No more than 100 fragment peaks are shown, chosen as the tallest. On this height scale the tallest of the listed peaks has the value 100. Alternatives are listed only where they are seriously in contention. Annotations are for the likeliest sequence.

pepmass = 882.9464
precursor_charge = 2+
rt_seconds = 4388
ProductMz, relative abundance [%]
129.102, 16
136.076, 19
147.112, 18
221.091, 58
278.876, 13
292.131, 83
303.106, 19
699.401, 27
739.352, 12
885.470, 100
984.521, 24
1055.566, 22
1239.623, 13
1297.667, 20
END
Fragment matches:
y1 +K	147.11
y7	699.40
y9 +GE	885.47
y10 +V	984.52
y11 +A	1055.57
b2 +YG	221.09
b3 +A	292.13
y1-H2O	129.10
imm(Y)	136.08
Match: YGALGTM[Oxidation]AVGEGGPELVK [good]
PTMs: oxidation on M7
Chemical formula: C77H125N19O26S
Calculated monoisotopic mass: 1763.8764 Da
Error: +1.1 ppm
Explained intensity: 83%
Neutral mass: 1763.878 Da

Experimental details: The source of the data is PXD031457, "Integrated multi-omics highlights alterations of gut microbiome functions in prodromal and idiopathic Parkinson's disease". Conditions of this sample: organism: human gut metagenome; material: feces. Protease: trypsin. The instrument used was Q Exactive HF.